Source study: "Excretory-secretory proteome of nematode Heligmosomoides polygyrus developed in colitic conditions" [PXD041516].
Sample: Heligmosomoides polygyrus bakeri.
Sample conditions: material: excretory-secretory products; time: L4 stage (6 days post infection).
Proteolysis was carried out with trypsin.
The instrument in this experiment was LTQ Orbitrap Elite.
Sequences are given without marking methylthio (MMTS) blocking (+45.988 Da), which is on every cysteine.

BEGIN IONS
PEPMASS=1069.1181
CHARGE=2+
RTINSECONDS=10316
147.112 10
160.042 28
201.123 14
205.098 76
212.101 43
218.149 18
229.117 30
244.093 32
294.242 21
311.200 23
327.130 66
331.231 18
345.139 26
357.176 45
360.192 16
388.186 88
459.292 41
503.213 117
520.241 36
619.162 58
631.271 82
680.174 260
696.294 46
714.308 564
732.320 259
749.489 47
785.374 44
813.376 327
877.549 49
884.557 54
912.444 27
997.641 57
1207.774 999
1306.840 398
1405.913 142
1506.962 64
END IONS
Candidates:
  (-17.03)-QYLDQTVVPILLQALGALAK: 0.99
Formula: C100H165N23O28; Precursor error: +1.0 ppm; Explained intensity: 84%; Bonds covered: 12 of 19; Measured neutral mass: 2136.222 Da
Assigned peaks: [(147.112, "y1"), (218.149, "y2"), (331.231, "y3"), (459.292, "y5"), (884.557, "y9"), (997.641, "y10"), (1207.774, "y12"), (1306.840, "y13"), (1405.913, "y14"), (1506.962, "y15"), (388.186, "b3"), (503.213, "b4"), (631.271, "b5"), (732.320, "b6"), (201.123, "y2-NH3"), (714.308, "b6-H2O"), (813.376, "b7-H2O"), (912.444, "b8-H2O"), (360.192, "a3"), (229.117, "internal-LD"), (244.093, "internal-DQ"), (327.130, "internal-DQT-H2O"), (345.139, "internal-DQT"), (357.176, "internal-LDQ"), (520.241, "internal-YLDQ")]